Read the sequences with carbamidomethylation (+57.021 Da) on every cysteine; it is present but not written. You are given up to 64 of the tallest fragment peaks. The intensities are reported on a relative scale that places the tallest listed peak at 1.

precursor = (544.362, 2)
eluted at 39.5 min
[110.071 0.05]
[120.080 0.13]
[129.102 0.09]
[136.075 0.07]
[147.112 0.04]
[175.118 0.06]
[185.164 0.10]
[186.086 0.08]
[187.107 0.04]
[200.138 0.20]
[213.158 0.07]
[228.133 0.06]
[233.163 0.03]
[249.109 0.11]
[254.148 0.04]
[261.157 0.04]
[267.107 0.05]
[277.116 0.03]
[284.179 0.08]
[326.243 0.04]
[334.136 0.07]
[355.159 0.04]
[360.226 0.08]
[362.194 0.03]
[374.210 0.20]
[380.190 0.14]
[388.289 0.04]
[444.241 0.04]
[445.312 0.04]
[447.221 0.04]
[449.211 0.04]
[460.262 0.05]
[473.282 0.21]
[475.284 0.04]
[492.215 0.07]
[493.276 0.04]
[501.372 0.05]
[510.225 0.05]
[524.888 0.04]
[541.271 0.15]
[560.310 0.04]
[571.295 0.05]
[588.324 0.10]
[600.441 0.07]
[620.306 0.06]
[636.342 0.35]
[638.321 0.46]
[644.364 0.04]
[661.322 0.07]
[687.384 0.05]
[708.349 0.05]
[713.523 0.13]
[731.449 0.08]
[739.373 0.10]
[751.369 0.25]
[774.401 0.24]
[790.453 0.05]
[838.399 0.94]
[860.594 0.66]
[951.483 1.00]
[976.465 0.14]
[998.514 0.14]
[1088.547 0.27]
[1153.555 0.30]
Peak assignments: {"147.112": "y1 +K", "388.289": "y3 +IK", "501.372": "y4 +L", "600.441": "y5 +V", "713.523": "y6 +L", "860.594": "y7 +F", "228.133": "b2 +NI", "129.102": "y1-H2O", "200.138": "a2", "120.080": "imm(F)"}
Top hit: NIFLVLIKK
Match probability: 0.99
Not ruled out: none
Modifications: none | Monoisotopic mass: 1086.7165 Da | Bond coverage: 6 of 8 | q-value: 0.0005 | Protein: CS domain-containing protein (PPAR00522_LOCUS16429, A0A7S0VIB2) | Protein positions: 73-81 | Measured neutral mass: 1086.709 Da | Residues the ladder does not order: N1-I2, I7-K8

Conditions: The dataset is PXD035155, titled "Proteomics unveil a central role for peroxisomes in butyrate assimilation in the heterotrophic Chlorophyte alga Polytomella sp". organism=Polytomella sp. SAG 198.80. The proteins underwent trypsin digestion. Note that the instrument was Q Exactive HF.